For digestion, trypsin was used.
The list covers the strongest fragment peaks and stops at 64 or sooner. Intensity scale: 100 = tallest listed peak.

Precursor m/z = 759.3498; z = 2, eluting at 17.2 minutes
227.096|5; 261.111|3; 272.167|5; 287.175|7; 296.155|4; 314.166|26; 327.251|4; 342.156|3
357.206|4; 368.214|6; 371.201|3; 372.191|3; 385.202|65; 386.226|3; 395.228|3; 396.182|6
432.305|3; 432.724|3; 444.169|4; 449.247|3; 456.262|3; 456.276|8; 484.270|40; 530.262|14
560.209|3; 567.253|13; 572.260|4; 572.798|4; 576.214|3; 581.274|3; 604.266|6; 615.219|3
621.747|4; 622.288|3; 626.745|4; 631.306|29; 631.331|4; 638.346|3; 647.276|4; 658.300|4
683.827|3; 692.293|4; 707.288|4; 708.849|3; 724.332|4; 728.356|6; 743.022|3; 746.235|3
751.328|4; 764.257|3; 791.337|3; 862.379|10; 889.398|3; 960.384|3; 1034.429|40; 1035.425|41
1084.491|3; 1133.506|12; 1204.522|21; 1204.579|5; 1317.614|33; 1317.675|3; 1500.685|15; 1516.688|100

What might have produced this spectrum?
1. AELAVGDAC[Carbamidomethyl]TGSNPR (99%)

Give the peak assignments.
ion	m/z
y2	272.167
y5	530.262
y6	631.306
y7	791.337
y7²⁺	396.182
y8	862.379
y10	1034.429
y11	1133.506
y11²⁺	567.253
y12	1204.522
y13	1317.614
b3	314.166
b4	385.202
b5	484.270
y9-NH3	960.384
b3-H2O	296.155
a4	357.206
a5	456.276
y10 iso1	1035.425

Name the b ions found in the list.
b3, b4 and b5.